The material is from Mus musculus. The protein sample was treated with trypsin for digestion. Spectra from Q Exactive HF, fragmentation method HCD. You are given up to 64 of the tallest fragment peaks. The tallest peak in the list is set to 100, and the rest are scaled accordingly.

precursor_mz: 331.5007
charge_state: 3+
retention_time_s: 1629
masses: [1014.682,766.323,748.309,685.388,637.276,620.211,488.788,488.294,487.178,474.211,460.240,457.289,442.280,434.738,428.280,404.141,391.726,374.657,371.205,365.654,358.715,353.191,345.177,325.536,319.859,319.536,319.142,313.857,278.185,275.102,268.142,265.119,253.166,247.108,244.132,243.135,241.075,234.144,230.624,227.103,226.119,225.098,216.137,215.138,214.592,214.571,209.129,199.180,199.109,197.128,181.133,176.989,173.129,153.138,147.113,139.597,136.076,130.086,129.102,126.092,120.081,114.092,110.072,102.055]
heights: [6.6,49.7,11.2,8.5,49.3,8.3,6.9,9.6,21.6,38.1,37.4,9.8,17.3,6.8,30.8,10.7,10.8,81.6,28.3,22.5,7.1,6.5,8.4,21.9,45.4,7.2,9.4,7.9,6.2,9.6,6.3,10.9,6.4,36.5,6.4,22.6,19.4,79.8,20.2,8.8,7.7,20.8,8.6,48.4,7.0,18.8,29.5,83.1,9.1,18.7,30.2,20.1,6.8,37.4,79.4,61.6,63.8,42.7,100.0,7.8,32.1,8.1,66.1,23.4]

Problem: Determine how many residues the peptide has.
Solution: The peptide has 8 residues.

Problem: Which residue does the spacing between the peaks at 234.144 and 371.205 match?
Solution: A difference of 137.061 is observed; it matches histidine (H), residue mass 137.059.

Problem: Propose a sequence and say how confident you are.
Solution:
1. LIEYCHSK - 0.99

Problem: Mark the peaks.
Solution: imm(E) = 102.055, imm(H) = 110.072, y1-18 = 129.102, y1-17 = 130.086, imm(Y) = 136.076, y1 = 147.113, a2 = 199.180, int(IE-28) = 215.138, y2-18 = 216.137, int(HS) = 225.098, y2 = 234.144, int(CH) = 241.075, int(IE) = 243.135, y5^2 = 319.142, y3-18 = 353.191, y3 = 371.205, y6-18^2 = 374.657, int(YCH) = 404.141, y4 = 474.211, y5 = 637.276, y6-18 = 748.309, y6 = 766.323